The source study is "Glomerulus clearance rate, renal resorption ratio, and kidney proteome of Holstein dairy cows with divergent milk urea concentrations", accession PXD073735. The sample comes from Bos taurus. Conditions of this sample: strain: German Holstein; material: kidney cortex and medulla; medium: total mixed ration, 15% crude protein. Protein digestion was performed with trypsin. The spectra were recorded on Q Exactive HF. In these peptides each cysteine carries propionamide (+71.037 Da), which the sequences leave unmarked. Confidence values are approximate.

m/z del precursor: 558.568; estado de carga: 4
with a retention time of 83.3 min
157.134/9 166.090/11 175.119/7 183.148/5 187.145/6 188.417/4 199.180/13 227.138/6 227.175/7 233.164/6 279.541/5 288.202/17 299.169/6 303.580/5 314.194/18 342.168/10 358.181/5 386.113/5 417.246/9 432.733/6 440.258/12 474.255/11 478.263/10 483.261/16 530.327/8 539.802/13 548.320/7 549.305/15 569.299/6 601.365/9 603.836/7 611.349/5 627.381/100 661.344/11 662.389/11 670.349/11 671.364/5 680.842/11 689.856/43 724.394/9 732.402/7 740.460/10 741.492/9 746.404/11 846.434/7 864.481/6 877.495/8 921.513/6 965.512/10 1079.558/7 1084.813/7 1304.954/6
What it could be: {"HERVQTLTLQDGLIPLEIR": 0.99}
Theoretical neutral mass: 2230.2434 Da
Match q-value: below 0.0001
Protein: Methanethiol oxidase (SELENBP1, Q2KJ32)
Protein's organism: Bos taurus
Labelled peaks:
mz,ion
175.12,y1
199.18,int. LI-CO
227.18,int. LI
288.20,y2
314.19,y5^2
417.25,y3
432.73,b7^2
474.26,b8-H2O^2
483.26,b8^2
530.33,y4
539.80,b9^2
603.84,b10^2
627.38,y5
661.34,b11^2
680.84,b12-H2O^2
689.86,b12^2
740.46,y6
746.40,b13^2
965.51,b8